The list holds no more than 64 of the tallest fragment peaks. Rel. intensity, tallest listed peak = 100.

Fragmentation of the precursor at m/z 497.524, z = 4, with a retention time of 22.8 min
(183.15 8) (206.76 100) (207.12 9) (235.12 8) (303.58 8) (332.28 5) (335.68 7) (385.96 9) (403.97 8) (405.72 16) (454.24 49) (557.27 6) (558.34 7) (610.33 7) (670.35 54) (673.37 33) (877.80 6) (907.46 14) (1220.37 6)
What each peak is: 558.34 (y5), 673.37 (y6), 405.72 (y7++), 907.46 (y8), 454.24 (y8++), 670.35 (b6), 335.68 (b6++), 207.12 (internal PH-CO), 235.12 (internal PH)
First choice: IGRVEDVTPIPHDGTRPK, probability 90%
Mods: none; Molecular formula: C86H143N27O27; Calculated monoisotopic mass: 1986.0647 Da; Matched intensity: 55%; Measured neutral mass: 1986.067 Da; Order taken from the database: I1-D6, V7-I10, G14-K18

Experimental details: The origin of the sample is Pyrococcus furiosus. Sample details: strain: HisOnly; material: His-tag affinity eluate from cell lysate; genotype: plasmid expressing 6xHis-tag only; treatment: pulldown bait: His-tag only (control); time: 12 hours growth; medium: half-strength SME with yeast extract, peptone, pyruvate; setting: 95 °C, anaerobic. Proteins were cut into peptides with trypsin. Instrument of acquisition: Q Exactive HF.